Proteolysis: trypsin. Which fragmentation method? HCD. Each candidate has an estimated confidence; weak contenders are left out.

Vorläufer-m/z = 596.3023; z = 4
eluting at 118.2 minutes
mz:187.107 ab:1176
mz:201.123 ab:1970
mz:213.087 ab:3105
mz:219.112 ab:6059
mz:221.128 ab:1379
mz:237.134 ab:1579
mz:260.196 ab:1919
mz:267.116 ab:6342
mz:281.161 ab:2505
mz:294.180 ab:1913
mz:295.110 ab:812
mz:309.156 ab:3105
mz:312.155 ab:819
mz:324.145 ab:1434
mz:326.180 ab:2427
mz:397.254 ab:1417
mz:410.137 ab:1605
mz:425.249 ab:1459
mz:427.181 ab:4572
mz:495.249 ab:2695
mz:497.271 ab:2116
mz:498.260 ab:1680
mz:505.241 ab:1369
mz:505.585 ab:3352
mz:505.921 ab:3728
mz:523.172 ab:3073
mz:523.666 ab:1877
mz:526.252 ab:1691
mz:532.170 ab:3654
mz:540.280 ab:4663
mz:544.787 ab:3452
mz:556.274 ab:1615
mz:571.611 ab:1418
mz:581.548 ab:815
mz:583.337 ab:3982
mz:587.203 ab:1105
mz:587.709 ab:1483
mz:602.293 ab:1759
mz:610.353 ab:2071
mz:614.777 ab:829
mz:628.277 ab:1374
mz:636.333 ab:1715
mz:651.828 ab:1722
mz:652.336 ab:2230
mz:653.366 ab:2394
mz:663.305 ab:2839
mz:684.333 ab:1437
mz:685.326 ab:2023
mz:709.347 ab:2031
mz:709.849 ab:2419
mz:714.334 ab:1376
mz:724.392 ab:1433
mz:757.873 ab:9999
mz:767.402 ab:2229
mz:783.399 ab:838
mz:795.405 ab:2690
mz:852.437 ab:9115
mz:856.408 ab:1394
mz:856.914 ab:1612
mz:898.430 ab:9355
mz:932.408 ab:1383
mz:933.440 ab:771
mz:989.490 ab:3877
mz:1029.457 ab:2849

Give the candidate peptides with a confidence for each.
[+43.0058]-GPKVDINTPDVDVHGPDWHLK (confident)

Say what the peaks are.
757.87 is y13^2; 852.44 is y7; 540.28 is b5; 427.18 is internal PDVD; 583.34 is y4; 989.49 is y8; 505.92 is y13^3 13C; 544.79 is y9^2; 505.59 is y13^3; 213.09 is internal PD; 309.16 is b3-17; 663.31 is internal PDVDVH; 495.25 is y8^2; 795.41 is y6; 326.18 is b3; 709.85 is y12^2 13C; 653.37 is b6; 767.40 is b7; 709.35 is y12^2; 260.20 is y2; 602.29 is y10^2; 651.83 is y11^2; 636.33 is b6-17; 526.25 is internal PDVDV; 856.91 is y15-17^2; 237.13 is internal VH; 425.25 is b4; 324.15 is internal WH; 397.25 is y3; 856.41 is y15-18^2; 312.16 is internal PDV

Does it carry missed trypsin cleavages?
The missed-cleavage count is 1, with no cut after K3.

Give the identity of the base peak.
The signal at m/z 757.873 corresponds to y13^2, namely the last 13 residues (PDVDVHGPDWHLK), charge 2+.